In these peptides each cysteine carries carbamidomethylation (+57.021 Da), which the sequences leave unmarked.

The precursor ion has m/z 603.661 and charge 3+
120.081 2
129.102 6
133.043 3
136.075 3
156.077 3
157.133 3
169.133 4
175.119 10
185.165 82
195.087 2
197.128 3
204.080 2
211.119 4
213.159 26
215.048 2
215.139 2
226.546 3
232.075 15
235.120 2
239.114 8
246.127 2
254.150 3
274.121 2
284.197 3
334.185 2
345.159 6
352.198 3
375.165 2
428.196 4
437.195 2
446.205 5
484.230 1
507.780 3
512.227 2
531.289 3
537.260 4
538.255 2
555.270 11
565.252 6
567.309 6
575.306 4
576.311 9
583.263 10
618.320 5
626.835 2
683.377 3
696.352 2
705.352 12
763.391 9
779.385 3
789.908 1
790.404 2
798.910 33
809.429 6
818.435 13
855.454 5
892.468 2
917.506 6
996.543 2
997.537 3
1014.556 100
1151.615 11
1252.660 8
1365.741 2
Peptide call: VIACITHPVLSSGAVER
ID confidence: near certain
Modified residues: only the fixed ones; Calculated monoisotopic mass: 1807.9615 Da; Explained intensity: 84%; Backbone bonds with an ion: 13 of 16; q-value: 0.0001; Protein match: Ribose-phosphate pyrophosphokinase (prs, H9UBV1); Position in protein: 248-264; Organism: Fervidobacterium pennivorans
Peak labels:
mz,ion
175.119,y1
531.289,y5
618.320,y6
705.352,y7
818.435,y8
917.506,y9
1014.556,y10
507.780,y10++
1151.615,y11
576.311,y11++
1252.660,y12
626.835,y12++
1365.741,y13
683.377,y13++
763.391,y14++
798.910,y15++
855.454,y16++
213.159,b2
284.197,b3
892.468,b8
996.543,y10-H2O
997.537,y10-NH3
567.309,y11-H2O++
789.908,y15-H2O++
790.404,y15-NH3++
185.165,a2
169.133,internal PV-CO
197.128,internal PV
204.080,internal AC-CO
211.119,internal TH-CO
215.139,internal IT
232.075,internal AC
235.120,internal HP
239.114,internal TH
246.127,internal CI-CO
274.121,internal CI
334.185,internal HPV
345.159,internal IAC
352.198,internal ITH
446.205,internal ACIT
512.227,internal CITH
133.043,immonium C(cam)

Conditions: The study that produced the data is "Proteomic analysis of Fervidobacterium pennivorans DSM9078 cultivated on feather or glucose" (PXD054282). Derived from Fervidobacterium pennivorans DSM 9078. Experimental condition: strain: DSM 9078; genome: CP003260. The digest was prepared with trypsin. Measured on Orbitrap Exploris 480.